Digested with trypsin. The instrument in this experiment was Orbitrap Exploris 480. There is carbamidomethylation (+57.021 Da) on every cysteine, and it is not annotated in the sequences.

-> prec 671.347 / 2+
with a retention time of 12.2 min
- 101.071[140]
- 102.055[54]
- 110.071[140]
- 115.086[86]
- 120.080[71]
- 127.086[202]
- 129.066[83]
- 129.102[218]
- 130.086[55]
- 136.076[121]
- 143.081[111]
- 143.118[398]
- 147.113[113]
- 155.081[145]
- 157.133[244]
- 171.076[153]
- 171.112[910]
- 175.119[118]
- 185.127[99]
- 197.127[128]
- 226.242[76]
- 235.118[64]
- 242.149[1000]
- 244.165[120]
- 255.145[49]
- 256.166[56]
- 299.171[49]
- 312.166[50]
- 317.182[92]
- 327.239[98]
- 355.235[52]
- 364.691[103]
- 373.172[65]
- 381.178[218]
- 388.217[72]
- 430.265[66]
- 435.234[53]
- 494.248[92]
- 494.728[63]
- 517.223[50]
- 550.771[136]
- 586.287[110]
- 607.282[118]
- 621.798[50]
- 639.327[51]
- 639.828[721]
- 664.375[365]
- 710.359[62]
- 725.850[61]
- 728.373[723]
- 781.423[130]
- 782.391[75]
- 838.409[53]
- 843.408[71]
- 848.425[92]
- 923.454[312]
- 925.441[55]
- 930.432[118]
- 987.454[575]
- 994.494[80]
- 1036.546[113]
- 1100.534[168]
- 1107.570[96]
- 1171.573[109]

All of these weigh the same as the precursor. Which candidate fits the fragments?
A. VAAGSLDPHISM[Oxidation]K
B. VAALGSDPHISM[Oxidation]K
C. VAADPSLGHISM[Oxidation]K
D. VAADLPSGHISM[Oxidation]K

VAALGSDPHISM[Oxidation]K, choice B. The counts of b and y ions that match are 13 for A, 15 for B, 9 for C and 9 for D.

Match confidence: secure, 99%
Marked peaks:
Imm-H	110.071
int AA-CO	115.086
y1-H2O+	129.102
y1-NH3+	130.086
int AA	143.081
a2+	143.118
y1+	147.113
int AL-CO	157.133
b2+	171.112
int AL	185.127
int PH	235.118
b3+	242.149
int AAL	256.166
y3-CH4SO+	317.182
a4+	327.239
b4+	355.235
y6++	364.691
int LGSD	373.172
y3+	381.178
y4-CH4SO+	430.265
int PHIS	435.234
y10++	550.771
y11++	586.287
y6-CH4SO+	664.375
y6-H2O+	710.359
y6+	728.373
y7+	843.408
b9+	848.425
y9-CH4SO+	923.454
y8+	930.432
y9+	987.454
y10+	1100.534
y11-CH4SO+	1107.570
y11+	1171.573